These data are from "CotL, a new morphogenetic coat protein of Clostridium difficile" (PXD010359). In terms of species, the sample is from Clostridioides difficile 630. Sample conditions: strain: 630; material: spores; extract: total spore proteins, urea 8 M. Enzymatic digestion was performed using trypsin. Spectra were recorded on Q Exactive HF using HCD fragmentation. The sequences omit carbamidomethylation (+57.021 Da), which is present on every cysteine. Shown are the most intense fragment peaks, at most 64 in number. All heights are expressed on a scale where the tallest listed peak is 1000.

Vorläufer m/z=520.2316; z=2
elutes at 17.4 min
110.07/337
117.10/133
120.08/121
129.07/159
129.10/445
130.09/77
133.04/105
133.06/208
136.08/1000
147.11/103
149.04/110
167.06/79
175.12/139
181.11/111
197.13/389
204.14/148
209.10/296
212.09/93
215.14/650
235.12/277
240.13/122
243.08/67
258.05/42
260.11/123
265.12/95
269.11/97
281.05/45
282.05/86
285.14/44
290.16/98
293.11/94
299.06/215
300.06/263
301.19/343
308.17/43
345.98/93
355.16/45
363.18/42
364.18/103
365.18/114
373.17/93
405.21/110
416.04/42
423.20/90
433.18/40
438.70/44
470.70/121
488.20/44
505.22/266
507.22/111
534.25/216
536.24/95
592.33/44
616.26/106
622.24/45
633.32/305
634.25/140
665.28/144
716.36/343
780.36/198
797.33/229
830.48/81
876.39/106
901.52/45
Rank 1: VCM(+15.99)VETER (90%)
Modifications: oxidation on M3
Molecular formula: C40H70N12O16S2
Calculated monoisotopic mass: 1038.4474 Da
Precursor mass error: +1.2 ppm
Intensity explained: 18%
Neutral mass: 1038.449 Da
Order not shown by the fragments: T6-E7
Fragment ions: [(133.04, "imm C(cam)"), (175.12, "y_1"), (260.11, "b_2"), (405.21, "y_3"), (438.70, "y_7-CH4SO^2"), (470.70, "y_7^2"), (488.20, "b_4-H2O"), (534.25, "y_4"), (633.32, "y_5"), (716.36, "y_6-CH4SO"), (780.36, "y_6"), (876.39, "y_7-CH4SO")]